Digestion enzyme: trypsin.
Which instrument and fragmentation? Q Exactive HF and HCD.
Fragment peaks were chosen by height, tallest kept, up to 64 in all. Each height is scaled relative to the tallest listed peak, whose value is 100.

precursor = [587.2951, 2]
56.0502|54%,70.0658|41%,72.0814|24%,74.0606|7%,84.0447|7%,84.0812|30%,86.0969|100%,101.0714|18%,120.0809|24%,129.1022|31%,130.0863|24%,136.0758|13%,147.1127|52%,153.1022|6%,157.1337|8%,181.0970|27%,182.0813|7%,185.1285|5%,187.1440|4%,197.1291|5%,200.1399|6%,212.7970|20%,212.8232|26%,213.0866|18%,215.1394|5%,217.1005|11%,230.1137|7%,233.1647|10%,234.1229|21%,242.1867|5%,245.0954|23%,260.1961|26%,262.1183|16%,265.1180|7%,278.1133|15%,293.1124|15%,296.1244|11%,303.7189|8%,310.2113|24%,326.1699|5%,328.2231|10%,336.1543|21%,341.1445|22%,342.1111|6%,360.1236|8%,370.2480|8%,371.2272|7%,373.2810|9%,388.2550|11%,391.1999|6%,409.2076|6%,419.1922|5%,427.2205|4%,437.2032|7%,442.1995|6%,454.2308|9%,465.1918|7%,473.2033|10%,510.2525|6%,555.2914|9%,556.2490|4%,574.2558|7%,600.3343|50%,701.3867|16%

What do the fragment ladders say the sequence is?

Precursor m/z = 587.2951, charge = 2+, neutral mass = 1172.576 Da.

The y series is read from the C-terminus and starts from water plus a proton (19.018):
y1 147.1127: +128.0949 = K
y2 260.1961: +113.0834 = L/I
y3 388.2550: +128.0589 = Q
y5 600.3343: +212.0793 = a gap consistent with D + P
y6 701.3867: +101.0524 = T
MH+ exceeds the last y ion by 472.20, corresponding to a gap, not read here

b ladder as read from the N-terminus, with a proton (1.007) as the base:
b2 245.0954: +244.0881 = a gap consistent with D + E, or M(+15.99) + P
b3 360.1236: +115.0282 = D
b4 473.2033: +113.0797 = L/I
b5 574.2558: +101.0525 = T

So far the sequence reads [244.0881 Da]DLT[212.0793 Da]QLK, with masses in place of the unread parts. Leu and Ile weigh the same, so both are written L.

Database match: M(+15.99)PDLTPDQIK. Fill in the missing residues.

244.0881: M(+15.99)P, 244.088 by calculation
212.0793: PD, 212.080 by calculation
Total: 1172.575 Da calculated, 1172.576 Da from the precursor.

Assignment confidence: 99%
Interpreted peaks: imm L/I 86.0969 | y(1) 147.1127 | y(5) 600.3343 | imm P 70.0658 | y(1)-18 129.1022 | imm K-17 84.0812 | b(2)-64 181.0970 | y(2) 260.1961 | y(1)-17 130.0863 | b(2) 245.0954 | int(PDQ) 341.1445 | imm Q 101.0714 | y(6) 701.3867 | y(3) 388.2550 | b(3)-64 296.1244 | a(2) 217.1005 | b(4) 473.2033 | int(PDQI) 454.2308 | precursor-64^2+ 555.2914 | b(3) 360.1236 | imm Q-17 84.0447 | y(3)-17 371.2272 | imm T 74.0606 | b(5) 574.2558 | b(3)-18 342.1111 | b(4)-64 409.2076 | b(5)-64 510.2525 | int(PDL) 326.1699 | y(2)-18 242.1867 | b(5)-18 556.2490 | int(PDLT) 427.2205